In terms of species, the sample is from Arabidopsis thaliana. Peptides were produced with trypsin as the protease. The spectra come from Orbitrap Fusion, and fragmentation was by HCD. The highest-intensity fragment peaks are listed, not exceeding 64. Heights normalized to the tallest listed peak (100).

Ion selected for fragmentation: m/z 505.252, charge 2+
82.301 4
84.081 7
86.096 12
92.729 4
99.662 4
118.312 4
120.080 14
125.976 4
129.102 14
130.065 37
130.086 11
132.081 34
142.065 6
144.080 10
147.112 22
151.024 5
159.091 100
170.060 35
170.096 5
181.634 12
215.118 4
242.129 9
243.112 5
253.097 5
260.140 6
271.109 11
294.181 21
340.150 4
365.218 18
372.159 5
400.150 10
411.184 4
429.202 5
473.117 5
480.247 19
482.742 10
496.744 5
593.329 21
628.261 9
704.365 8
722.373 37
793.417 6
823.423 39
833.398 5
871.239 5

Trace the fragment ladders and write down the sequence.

The precursor m/z of 505.252 at charge 2+ translates to a neutral mass of 1008.489 Da.

For the y series, read from the C-terminus and start from water plus a proton (19.018):
y1 147.112: +128.094 = K
y2 294.181: +147.069 = F
y3 365.218: +71.037 = A
y4 480.247: +115.029 = D
y5 593.329: +113.082 = L/I
y6 722.373: +129.044 = E
y7 823.423: +101.050 = T
The gap from the last y ion to the whole peptide (MH+) is 186.07, which corresponds to W

The spectrum matches WTEIDAFK, whose calculated mass is 1008.492 Da. The masses do not tell L from I, so that choice is not read from the ladders.

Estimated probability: 0.99
Fragment annotation: imm. K-17 (84.081); imm. L/I (86.096); imm. F (120.080); y1-18 (129.102); y1-17 (130.086); y1 (147.112); imm. W (159.091); a2 (260.140); y2 (294.181); y3 (365.218); int EIDA (429.202); y4 (480.247); precursor-17^2 (496.744); y5 (593.329); y6-18 (704.365); y6 (722.373); y7 (823.423)